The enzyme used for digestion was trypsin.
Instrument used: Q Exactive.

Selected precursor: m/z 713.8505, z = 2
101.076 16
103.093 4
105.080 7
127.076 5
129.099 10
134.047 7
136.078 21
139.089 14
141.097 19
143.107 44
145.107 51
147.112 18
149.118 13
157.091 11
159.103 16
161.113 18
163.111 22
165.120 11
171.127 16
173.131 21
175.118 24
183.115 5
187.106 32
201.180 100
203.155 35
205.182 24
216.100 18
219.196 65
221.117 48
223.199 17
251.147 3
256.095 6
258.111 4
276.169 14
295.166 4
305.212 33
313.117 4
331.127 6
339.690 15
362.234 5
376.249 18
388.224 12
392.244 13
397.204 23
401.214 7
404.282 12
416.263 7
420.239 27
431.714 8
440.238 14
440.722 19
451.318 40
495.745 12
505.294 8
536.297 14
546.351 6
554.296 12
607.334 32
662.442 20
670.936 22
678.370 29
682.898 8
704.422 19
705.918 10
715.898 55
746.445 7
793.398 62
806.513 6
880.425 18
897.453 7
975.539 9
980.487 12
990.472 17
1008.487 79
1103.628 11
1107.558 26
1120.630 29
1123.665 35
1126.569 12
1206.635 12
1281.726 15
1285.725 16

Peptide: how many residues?
Peptide length = 12 residues.

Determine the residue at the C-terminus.
Residue: aspartate (D).

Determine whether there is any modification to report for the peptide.
Yes. Modification list: an iTRAQ 8-plex tag on the N-terminus.

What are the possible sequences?
(itraq8)-SGSAADSQVVSD, 0.99

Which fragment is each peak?
b1 392.244, b3 536.297, b4 607.334, b5 678.370, b6 793.398, b7 880.425, b8 1008.487, b9 1107.558, b10 1206.635, b8-H2O 990.472, a8 980.487, intact tag 305.212

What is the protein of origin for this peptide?
Proteasome subunit beta (Lalb_Chr08g0243471, A0A6A5MB17, Lupinus albus), residues 60 to 71; number of other genes with the same peptide: 3.

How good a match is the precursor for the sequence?
Theoretical m/z = 713.8518, thus error = -1.8 ppm.

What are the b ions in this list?
b1, b3, b4, b5, b6, b7, b8, b9 and b10.

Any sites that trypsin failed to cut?
Zero missed sites.